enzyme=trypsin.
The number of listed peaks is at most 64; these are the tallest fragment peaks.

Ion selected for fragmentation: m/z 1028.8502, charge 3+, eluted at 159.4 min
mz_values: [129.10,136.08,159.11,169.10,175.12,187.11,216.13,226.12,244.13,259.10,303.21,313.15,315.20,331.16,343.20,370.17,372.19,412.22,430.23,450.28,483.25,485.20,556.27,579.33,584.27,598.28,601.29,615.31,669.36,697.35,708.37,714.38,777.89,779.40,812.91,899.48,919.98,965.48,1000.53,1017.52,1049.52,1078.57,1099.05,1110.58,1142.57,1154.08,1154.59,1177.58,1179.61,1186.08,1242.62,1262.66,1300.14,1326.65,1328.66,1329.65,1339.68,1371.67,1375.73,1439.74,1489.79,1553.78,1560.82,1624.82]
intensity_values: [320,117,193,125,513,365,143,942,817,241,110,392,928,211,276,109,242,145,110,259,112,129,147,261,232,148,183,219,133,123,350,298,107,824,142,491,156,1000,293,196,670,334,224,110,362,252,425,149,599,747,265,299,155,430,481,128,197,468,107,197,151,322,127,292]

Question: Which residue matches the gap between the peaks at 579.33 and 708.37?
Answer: For a gap of 129.04, the match is glutamate (E), with residue mass 129.04.

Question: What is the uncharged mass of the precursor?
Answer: Computed: 3083.529 Da. Method: (m/z − 1.00728) × 3.

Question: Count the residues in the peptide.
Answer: Length: 29 residues.

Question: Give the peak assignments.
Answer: {"y1": 175.12, "y2": 303.21, "y3": 450.28, "y4": 579.33, "y5": 708.37, "y6": 779.40, "y7": 965.48, "y7^2": 483.25, "y8": 1078.57, "y9": 1179.61, "y10": 1326.65, "y11": 1439.74, "y12": 1553.78, "y13": 1624.82, "y13^2": 812.91, "y15^2": 919.98, "y18^2": 1049.52, "y19^2": 1099.05, "y20^2": 1142.57, "y21^2": 1186.08, "y22^2": 1242.62, "y25^2": 1371.67, "b2": 187.11, "b3": 244.13, "b4": 343.20, "b5": 430.23, "b7": 601.29, "b8": 714.38, "y10-CH4SO": 1262.66, "y11-CH4SO": 1375.73, "y12-CH4SO": 1489.79, "y13-CH4SO": 1560.82, "y18-CH4SO^2": 1017.52, "y20-CH4SO^2": 1110.58, "y21-CH4SO^2": 1154.08, "y21-NH3^2": 1177.58, "y25-CH4SO^2": 1339.68, "b2-H2O": 169.10, "b3-H2O": 226.12, "b5-H2O": 412.22, "b7-NH3": 584.27, "b8-NH3": 697.35, "a2": 159.11, "a3": 216.13, "a4": 315.20, "internal SGN": 259.10, "internal SGVS": 331.16, "internal SGNL": 372.19, "y21-CH4SO^2 M+1": 1154.59}

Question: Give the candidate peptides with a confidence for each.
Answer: VSGVSGNLSSVGSDTLANLM[+15.9949]TLWAEEFKR
Assignment confidence: firm

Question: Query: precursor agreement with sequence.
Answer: The calculated m/z comes out at 1028.8484, for an error of +1.8 ppm.

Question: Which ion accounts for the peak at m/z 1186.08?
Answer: Ion y21^2 is the peak at m/z 1186.08: the last 21 residues (SSVGSDTLANLMTLWAEEFKR), charge 2+.

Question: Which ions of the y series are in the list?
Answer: y1, y2, y3, y4, y5, y6, y7, y8, y9, y10, y11, y12, y13, y15, y18, y19, y20, y21, y22 and y25.

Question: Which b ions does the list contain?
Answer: b2, b3, b4, b5, b7 and b8.